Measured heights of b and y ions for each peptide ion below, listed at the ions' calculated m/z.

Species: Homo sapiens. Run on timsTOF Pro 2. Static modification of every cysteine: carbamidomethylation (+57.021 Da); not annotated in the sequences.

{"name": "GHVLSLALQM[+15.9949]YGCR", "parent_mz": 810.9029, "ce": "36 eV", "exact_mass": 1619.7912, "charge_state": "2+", "mass": [195.088, 294.156, 678.393, 791.477, 943.412, 1014.450, 1127.534, 1214.566, 1327.650, 1426.718], "abundance": [951, 864, 880, 396, 143, 690, 626, 404, 182, 999], "label": ["b2", "b3", "b7", "b8", "y7", "y8", "y9", "y10", "y11", "y12"]}

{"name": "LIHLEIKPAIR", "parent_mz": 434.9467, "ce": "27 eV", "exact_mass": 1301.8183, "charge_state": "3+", "mass": [359.240, 364.234, 456.293, 477.318, 538.832, 584.388, 606.361, 697.472, 719.445, 826.515, 939.599], "abundance": [504, 278, 999, 400, 438, 344, 429, 712, 325, 377, 584], "label": ["y3", "b3", "y4", "b4", "y9++", "y5", "b5", "y6", "b6", "y7", "y8"]}

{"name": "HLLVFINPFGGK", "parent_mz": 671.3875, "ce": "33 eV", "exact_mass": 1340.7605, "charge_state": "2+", "mass": [505.277, 619.320, 723.455, 732.404, 837.498, 879.472, 978.541, 1091.625, 1138.641, 1204.709], "abundance": [467, 538, 241, 862, 428, 412, 999, 351, 302, 406], "label": ["y5", "y6", "b6", "y7", "b7", "y8", "y9", "y10", "b10", "y11"]}

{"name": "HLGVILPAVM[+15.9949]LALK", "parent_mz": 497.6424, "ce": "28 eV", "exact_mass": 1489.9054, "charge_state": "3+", "mass": [251.150, 331.234, 407.240, 520.324, 591.353, 633.408, 858.512], "abundance": [741, 695, 999, 851, 585, 702, 460], "label": ["b2", "y3", "b4", "b5", "y5", "b6", "y8"]}

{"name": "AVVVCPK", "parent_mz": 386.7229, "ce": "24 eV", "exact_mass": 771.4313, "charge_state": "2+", "mass": [244.166, 404.196, 503.265, 602.333, 701.401], "abundance": [197, 411, 267, 999, 591], "label": ["y2", "y3", "y4", "y5", "y6"]}